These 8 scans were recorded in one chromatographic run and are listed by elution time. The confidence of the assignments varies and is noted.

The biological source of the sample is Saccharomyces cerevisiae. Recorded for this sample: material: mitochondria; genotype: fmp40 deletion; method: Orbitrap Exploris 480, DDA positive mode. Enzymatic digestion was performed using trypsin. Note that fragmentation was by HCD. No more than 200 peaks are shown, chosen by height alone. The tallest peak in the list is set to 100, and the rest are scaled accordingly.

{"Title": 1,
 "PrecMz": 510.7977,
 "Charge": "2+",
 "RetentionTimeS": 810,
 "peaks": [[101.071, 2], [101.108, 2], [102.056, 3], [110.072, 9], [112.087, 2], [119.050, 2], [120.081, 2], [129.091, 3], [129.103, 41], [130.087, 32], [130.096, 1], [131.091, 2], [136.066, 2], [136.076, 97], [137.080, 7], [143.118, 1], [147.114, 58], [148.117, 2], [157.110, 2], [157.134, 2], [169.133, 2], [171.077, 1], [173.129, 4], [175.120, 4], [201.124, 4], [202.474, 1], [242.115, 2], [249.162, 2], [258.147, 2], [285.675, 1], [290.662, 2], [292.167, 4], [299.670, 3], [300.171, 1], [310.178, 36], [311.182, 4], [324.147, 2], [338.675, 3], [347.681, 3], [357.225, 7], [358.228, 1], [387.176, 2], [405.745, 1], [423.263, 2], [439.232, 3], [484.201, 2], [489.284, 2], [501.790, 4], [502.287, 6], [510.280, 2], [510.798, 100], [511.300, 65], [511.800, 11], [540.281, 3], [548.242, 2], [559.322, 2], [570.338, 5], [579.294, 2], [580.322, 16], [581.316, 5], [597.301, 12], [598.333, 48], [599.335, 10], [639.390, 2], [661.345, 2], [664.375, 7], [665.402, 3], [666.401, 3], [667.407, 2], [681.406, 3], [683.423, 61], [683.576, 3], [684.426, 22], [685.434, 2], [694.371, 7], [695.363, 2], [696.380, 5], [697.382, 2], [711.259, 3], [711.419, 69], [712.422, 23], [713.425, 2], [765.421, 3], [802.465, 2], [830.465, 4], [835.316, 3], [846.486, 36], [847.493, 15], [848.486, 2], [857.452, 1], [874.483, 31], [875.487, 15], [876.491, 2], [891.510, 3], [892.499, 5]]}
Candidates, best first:
1. RVTPGSLYK, confident
Monoisotopic mass: 1019.5764 Da; Error: +4.4 ppm; Observed mass: 1019.581 Da
Peak assignments: imm. K at 101.108, imm. R-NH3 at 112.087, y1-H2O at 129.103, y1-NH3 at 130.087, y1-NH3 isotope at 131.091, imm. Y at 136.076, imm. Y isotope at 137.080, y1 at 147.114, y1 isotope at 148.117, internal-VT-CO at 173.129, internal-VT at 201.124, internal-PGS at 242.115, internal-GSL at 258.147, b6-H2O++ at 290.662, y2-H2O at 292.167, b6++ at 299.670, b6++ isotope at 300.171, y2 at 310.178, y2 isotope at 311.182, b3 at 357.225, b3 isotope at 358.228, y3 at 423.263, p-H2O++ at 501.790, p-NH3++ at 502.287, p++ at 510.798, p++ isotope at 511.300, p++ 2nd isotope at 511.800, a6 at 570.338, b6-H2O at 580.322, b6 at 598.333, b6 isotope at 599.335, y6 at 664.375, a7 at 683.423, a7 isotope at 684.426, a7 2nd isotope at 685.434, b7 at 711.419, b7 isotope at 712.422, b7 2nd isotope at 713.425, y7 at 765.421, a8 at 846.486, a8 isotope at 847.493, b8-NH3 at 857.452, b8 at 874.483, b8 isotope at 875.487, b8 2nd isotope at 876.491

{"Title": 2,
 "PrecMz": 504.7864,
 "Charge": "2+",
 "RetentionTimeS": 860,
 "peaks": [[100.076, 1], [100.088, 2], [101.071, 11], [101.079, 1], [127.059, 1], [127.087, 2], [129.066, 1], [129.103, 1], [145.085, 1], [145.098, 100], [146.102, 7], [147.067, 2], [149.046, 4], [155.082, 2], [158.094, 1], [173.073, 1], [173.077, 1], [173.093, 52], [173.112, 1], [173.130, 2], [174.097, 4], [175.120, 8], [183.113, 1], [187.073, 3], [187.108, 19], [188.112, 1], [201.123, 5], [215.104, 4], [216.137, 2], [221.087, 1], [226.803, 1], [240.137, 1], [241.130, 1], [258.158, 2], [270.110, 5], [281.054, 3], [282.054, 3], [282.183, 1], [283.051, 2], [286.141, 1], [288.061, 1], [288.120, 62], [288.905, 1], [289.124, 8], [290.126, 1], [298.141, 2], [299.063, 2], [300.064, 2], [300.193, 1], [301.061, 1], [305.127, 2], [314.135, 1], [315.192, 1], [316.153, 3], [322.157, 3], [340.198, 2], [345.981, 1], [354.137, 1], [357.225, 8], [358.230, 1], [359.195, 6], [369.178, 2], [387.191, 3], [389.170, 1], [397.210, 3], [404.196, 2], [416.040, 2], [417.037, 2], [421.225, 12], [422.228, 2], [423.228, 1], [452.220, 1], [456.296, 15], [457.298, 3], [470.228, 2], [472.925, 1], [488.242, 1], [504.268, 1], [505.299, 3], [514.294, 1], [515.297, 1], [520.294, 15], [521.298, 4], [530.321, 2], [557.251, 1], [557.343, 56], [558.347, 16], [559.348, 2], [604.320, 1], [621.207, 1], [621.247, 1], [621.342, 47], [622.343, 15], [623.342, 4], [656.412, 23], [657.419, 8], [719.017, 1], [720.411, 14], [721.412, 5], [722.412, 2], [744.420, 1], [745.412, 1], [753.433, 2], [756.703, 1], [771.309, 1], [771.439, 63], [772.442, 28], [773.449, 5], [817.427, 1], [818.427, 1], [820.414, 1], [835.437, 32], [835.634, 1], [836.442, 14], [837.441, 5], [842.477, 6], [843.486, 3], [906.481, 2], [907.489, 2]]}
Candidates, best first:
1. LSSLRYNR, probable
Monoisotopic mass: 1007.5512 Da; Error: +7.0 ppm; Observed mass: 1007.558 Da
Peak assignments: y1-NH3 at 158.094, a2 at 173.130, y1 at 175.120, b2-H2O at 183.113, b2 at 201.123, y3 at 452.220, b5 at 557.343, b5 isotope at 558.347, b5 2nd isotope at 559.348, b6 at 720.411, b6 isotope at 721.412, b6 2nd isotope at 722.412, b7-NH3 at 817.427, b7-NH3 isotope at 818.427

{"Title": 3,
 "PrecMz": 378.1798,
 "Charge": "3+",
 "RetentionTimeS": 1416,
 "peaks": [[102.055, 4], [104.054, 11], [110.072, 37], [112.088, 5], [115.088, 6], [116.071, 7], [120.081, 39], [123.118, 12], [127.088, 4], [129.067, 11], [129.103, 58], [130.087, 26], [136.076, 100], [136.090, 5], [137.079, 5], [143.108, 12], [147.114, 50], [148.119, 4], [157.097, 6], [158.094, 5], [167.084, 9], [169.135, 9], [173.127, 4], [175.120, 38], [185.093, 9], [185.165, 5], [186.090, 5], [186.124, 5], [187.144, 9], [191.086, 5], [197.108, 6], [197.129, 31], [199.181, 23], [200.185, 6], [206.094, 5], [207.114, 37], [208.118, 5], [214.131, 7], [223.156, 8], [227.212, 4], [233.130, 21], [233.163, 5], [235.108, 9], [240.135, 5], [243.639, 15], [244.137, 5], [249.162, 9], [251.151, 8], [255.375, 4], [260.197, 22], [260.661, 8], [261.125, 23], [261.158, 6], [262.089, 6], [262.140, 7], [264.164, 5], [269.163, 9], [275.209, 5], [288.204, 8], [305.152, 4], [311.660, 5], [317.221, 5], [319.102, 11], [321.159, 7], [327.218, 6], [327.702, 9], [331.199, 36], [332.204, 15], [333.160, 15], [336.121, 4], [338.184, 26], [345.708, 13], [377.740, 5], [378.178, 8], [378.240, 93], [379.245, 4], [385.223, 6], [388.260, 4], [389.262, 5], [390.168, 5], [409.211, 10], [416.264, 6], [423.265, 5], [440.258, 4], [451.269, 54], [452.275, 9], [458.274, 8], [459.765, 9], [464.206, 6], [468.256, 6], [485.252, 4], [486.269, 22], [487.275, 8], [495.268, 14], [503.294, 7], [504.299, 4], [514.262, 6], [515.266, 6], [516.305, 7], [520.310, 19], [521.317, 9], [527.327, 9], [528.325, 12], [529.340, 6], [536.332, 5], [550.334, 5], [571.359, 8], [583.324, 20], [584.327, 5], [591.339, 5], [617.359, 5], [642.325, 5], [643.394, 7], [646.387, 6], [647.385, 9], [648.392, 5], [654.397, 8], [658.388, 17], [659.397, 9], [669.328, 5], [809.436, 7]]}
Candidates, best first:
1. KGM[Oxidation]MPYFDK, probable
Monoisotopic mass: 1131.5093 Da; Error: +7.3 ppm; Observed mass: 1131.518 Da
Peak assignments: imm. M at 104.054, imm. F at 120.081, y1-H2O at 129.103, y1-NH3 at 130.087, imm. Y at 136.076, imm. Y isotope at 137.079, y1 at 147.114, y1 isotope at 148.119, b3++ at 167.084, b2 at 186.124, y2 at 262.140, b3-CH4SO at 269.163, b3 at 333.160, p+++ at 378.178, y3 at 409.211, b4 at 464.206, y5 at 669.328

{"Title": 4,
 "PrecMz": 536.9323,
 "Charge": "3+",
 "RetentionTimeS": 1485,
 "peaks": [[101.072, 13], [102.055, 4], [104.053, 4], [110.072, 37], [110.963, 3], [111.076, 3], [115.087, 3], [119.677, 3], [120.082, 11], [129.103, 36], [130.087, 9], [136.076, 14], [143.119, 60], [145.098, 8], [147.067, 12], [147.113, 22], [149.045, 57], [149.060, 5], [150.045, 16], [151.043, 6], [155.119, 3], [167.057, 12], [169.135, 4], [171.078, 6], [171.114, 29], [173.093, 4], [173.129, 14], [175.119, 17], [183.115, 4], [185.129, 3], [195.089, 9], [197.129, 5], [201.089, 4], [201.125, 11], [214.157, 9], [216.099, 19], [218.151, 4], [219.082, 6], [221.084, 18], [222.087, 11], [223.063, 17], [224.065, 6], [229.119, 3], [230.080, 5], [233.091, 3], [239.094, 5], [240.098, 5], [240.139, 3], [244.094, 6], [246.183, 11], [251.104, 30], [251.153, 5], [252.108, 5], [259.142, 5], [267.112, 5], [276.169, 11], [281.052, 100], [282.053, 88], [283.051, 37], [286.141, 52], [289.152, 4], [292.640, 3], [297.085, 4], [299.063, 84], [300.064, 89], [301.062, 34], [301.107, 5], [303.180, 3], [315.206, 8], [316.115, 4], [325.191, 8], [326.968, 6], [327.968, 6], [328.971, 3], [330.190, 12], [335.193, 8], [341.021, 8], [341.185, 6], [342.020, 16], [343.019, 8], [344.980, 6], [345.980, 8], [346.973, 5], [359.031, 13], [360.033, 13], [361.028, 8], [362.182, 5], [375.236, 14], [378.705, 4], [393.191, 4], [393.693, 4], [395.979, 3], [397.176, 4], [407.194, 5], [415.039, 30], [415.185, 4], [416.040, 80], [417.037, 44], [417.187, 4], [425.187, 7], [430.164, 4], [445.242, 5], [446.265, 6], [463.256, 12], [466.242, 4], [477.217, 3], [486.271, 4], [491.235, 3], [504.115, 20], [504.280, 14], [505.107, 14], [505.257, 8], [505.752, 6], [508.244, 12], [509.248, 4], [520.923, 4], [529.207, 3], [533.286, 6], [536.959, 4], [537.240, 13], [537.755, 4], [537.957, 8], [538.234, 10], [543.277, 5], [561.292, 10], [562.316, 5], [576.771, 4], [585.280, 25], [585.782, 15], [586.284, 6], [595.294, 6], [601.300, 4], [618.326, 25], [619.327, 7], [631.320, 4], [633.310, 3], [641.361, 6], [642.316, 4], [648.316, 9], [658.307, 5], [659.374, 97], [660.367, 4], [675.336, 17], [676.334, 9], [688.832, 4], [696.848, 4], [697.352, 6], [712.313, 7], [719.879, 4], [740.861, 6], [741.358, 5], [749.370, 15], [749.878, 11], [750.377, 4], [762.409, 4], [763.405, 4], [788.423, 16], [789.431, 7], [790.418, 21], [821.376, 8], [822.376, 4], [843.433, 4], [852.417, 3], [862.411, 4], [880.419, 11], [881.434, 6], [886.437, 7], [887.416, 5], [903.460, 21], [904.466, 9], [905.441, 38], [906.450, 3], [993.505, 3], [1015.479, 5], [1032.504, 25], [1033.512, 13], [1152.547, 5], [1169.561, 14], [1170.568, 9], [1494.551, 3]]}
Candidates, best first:
1. DYKTPTDLNDAEVK, probable
Monoisotopic mass: 1607.7679 Da; Error: +4.5 ppm; Observed mass: 1607.775 Da
Peak assignments: imm. E at 102.055, y1-H2O at 129.103, y1-NH3 at 130.087, imm. Y at 136.076, y1 at 147.113, y2 at 246.183, a2 at 251.104, a2 isotope at 252.108, b3 at 407.194, y4 at 446.265, b4 at 508.244, b4 isotope at 509.248, y5-H2O at 543.277, y5 at 561.292, y6-NH3 at 658.307, y6 at 675.336, y6 isotope at 676.334, y7 at 788.423, y7 isotope at 789.431, b7 at 821.376, b7 isotope at 822.376, y8 at 903.460, y8 isotope at 904.466

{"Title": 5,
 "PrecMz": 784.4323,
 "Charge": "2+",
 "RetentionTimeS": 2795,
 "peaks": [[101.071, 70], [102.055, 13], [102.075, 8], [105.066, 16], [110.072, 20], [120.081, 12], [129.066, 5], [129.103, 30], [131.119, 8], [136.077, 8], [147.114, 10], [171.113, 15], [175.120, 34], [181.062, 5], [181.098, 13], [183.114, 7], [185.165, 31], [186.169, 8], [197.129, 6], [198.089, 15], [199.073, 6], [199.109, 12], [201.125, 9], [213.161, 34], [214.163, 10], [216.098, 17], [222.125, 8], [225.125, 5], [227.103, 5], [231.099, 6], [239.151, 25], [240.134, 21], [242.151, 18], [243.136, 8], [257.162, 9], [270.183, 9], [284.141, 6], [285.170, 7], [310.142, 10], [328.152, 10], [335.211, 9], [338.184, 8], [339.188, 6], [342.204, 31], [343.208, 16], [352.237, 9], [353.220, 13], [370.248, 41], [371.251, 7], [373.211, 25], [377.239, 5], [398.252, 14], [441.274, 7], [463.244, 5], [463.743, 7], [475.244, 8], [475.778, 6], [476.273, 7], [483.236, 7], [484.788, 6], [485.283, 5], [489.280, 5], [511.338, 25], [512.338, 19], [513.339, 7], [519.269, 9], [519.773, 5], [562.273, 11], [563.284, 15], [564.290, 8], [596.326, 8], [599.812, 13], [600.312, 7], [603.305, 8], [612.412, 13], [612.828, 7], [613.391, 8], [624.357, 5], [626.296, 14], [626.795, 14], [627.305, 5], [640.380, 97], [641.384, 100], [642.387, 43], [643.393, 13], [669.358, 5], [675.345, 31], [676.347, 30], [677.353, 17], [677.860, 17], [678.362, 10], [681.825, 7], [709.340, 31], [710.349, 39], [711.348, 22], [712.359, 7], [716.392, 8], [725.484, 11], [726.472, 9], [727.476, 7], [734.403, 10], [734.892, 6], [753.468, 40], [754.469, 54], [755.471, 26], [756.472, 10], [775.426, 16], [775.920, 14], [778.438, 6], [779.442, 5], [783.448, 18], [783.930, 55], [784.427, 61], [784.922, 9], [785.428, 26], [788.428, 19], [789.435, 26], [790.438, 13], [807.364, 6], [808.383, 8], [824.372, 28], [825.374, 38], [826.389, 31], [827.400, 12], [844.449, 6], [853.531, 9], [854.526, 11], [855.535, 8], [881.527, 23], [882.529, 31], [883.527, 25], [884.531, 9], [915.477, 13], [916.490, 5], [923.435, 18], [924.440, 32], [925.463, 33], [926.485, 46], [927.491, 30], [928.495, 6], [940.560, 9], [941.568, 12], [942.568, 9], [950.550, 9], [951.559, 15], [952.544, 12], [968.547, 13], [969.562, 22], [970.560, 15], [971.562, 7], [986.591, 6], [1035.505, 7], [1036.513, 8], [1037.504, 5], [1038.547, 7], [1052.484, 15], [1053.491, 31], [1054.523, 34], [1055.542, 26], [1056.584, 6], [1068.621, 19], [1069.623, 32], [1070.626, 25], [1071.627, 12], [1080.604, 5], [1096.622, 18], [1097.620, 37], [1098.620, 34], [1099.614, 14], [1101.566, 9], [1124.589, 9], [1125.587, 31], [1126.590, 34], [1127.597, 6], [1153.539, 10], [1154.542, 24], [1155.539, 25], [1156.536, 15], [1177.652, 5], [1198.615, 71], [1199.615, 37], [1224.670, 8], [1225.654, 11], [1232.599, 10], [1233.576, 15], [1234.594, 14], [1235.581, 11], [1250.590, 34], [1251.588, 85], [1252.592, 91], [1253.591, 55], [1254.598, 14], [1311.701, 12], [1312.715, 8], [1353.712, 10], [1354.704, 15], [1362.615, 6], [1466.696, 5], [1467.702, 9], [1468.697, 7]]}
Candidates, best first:
1. QKLPWAQLTEPEK, confident
Monoisotopic mass: 1566.8406 Da; Error: +6.0 ppm; Observed mass: 1566.850 Da
Peak assignments: a1 at 101.071, imm. E at 102.055, a1 isotope at 102.075, y1-H2O at 129.103, y1 at 147.114, b2-H2O at 239.151, b2-NH3 at 240.134, b2 at 257.162, b3-H2O at 352.237, b3-NH3 at 353.220, b3 at 370.248, b3 isotope at 371.251, y3 at 373.211, y10++ at 599.812, y10++ isotope at 600.312, y5 at 603.305, y6 at 716.392, p-H2O++ at 775.426, p++ at 784.427, p++ isotope at 784.922, y7 at 844.449, y8 at 915.477, y9 at 1101.566, b10-H2O at 1177.652, y10 at 1198.615, y10 isotope at 1199.615, y11 at 1311.701, y11 isotope at 1312.715

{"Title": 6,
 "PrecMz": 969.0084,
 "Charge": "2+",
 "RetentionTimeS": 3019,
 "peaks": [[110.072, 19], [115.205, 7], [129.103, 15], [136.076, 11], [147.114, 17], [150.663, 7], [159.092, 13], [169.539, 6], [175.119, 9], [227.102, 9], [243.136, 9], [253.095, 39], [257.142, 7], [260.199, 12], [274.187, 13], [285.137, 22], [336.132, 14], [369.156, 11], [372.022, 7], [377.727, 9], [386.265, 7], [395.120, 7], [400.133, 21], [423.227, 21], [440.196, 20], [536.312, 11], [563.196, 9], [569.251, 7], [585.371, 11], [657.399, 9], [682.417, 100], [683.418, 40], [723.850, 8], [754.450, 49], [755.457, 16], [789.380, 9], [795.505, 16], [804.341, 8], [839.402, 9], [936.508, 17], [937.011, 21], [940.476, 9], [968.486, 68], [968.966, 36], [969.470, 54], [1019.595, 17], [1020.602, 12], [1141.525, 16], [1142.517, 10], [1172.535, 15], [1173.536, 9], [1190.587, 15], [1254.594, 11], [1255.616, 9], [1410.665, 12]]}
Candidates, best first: not identified
Observed mass: 1936.002 Da

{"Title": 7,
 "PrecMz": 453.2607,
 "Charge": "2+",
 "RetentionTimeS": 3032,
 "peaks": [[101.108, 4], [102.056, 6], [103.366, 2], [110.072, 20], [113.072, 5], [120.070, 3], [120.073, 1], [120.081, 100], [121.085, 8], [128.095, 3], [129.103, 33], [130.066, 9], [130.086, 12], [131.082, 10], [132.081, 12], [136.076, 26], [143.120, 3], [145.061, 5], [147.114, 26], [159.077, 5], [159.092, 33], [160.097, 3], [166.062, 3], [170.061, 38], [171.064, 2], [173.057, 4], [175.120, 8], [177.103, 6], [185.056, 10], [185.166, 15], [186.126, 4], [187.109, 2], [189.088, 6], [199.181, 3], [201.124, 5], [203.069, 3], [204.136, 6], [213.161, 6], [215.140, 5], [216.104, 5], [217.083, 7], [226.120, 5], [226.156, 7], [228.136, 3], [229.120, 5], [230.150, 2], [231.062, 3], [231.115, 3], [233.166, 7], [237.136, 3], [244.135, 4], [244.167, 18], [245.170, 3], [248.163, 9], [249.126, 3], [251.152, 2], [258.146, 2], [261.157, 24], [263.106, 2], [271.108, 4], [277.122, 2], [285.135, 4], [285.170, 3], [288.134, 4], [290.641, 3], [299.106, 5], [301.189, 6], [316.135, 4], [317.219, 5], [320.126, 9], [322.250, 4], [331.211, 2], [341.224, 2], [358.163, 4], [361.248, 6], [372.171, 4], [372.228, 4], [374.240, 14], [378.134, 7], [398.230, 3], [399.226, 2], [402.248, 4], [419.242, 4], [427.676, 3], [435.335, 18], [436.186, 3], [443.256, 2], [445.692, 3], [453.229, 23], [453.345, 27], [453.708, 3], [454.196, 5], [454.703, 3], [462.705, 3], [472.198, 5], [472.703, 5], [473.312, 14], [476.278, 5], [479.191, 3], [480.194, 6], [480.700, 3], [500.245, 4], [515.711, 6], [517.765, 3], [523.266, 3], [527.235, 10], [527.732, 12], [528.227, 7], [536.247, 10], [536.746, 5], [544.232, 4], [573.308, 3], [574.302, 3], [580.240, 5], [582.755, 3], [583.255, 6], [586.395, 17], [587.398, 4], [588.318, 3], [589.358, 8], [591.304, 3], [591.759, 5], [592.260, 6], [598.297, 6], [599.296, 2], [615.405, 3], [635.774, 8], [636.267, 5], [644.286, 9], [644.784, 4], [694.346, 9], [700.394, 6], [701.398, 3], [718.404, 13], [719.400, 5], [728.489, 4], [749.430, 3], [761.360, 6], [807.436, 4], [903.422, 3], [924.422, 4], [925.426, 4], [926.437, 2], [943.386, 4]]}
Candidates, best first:
1. DGFLVLNK, confident
Monoisotopic mass: 904.5018 Da; Error: +5.5 ppm; Observed mass: 904.507 Da
Peak assignments: imm. K at 101.108, imm. F at 120.081, imm. F isotope at 121.085, y1-H2O at 129.103, y1-NH3 at 130.086, a2 at 145.061, y1 at 147.114, b2 at 173.057, y2 at 261.157, b3 at 320.126, y3 at 374.240, y4 at 473.312, y5 at 586.395, y5 isotope at 587.398

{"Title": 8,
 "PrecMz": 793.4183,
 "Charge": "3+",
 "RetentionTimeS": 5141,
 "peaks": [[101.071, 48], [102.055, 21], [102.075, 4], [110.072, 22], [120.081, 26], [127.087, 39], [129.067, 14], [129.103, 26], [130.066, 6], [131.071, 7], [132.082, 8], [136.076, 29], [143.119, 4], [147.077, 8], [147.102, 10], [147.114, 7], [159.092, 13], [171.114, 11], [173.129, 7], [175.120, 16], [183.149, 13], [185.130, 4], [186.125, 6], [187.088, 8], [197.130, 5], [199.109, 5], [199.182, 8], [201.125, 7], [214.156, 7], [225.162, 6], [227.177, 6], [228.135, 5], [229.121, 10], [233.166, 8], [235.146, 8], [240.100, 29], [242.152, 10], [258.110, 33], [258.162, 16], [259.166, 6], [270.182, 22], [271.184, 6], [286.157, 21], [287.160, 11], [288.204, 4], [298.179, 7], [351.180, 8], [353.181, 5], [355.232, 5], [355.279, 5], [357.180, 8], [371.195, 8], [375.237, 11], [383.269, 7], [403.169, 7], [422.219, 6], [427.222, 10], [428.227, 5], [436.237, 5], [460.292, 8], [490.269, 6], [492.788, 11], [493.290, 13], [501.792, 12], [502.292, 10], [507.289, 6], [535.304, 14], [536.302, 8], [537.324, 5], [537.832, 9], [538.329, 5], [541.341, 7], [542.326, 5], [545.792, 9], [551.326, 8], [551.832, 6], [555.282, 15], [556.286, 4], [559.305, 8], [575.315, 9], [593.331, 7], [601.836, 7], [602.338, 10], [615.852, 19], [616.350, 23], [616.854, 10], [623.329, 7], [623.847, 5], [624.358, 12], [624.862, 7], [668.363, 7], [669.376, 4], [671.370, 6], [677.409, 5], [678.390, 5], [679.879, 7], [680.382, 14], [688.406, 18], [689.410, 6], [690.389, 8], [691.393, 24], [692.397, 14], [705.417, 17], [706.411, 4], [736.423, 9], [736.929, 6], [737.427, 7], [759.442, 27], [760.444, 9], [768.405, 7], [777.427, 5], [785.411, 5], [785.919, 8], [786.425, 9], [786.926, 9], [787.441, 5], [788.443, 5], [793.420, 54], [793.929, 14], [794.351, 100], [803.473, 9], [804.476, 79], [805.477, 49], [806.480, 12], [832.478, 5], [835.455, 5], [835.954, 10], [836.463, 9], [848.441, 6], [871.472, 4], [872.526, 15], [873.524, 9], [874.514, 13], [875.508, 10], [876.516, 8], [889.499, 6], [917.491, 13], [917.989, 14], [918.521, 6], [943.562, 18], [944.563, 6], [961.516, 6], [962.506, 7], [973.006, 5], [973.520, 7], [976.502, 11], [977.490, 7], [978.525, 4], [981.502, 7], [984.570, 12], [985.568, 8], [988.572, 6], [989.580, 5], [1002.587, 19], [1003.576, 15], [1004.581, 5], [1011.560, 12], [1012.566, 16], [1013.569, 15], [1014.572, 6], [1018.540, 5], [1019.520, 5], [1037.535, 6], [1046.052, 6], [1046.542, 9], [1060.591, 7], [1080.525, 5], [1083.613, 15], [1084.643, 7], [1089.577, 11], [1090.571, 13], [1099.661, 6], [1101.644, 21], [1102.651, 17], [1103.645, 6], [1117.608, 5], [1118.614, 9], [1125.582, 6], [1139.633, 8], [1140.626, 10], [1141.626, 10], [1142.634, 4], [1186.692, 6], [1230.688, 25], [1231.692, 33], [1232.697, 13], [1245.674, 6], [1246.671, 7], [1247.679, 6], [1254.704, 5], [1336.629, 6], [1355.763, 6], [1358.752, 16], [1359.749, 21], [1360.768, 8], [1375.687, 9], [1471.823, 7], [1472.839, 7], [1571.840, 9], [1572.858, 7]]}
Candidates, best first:
1. MKPEEVYDSISGVALALDLTAR, probable
Monoisotopic mass: 2377.2199 Da; Error: +5.5 ppm; Observed mass: 2377.233 Da
Peak assignments: imm. E at 102.055, imm. Y at 136.076, y1 at 175.120, y4 at 460.292, y5 at 575.315, y6-NH3 at 671.370, y6 at 688.406, y6 isotope at 689.410, y7 at 759.442, y7 isotope at 760.444, p+++ at 793.420, y8 at 872.526, y8 isotope at 873.524, y9 at 943.562, y9 isotope at 944.563, y11 at 1099.661, y12 at 1186.692, b12 at 1336.629